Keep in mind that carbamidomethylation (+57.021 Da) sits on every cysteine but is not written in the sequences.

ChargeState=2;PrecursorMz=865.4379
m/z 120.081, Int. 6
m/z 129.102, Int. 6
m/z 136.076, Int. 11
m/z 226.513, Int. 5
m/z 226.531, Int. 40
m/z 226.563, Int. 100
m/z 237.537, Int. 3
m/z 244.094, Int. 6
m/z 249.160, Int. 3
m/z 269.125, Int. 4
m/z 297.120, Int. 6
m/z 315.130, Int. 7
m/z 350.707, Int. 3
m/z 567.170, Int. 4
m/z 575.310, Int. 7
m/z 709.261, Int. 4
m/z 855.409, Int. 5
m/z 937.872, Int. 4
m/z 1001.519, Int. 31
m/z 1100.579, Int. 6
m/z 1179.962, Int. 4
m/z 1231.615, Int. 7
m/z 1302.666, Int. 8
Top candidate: ENALAMVPTLDGELEK
How sure: strong
Alternative assignments: n/a
Modifications: none; Monoisotopic mass: 1728.8604 Da; Error: +0.5 ppm; Backbone bonds with an ion: 7 of 15; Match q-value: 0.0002; Precursor neutral mass: 1728.861 Da
Fragment matches:
* 1001.519 = y9
* 1302.666 = y12
* 315.130 = b3
* 1231.615 = y11
* 575.310 = y5
* 1100.579 = y10
* 129.102 = y1-H2O
* 244.094 = b2
* 297.120 = b3-H2O

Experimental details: Organism(s): Fomitopsis pinicola. enzyme=trypsin. Data acquired on Orbitrap Exploris 480.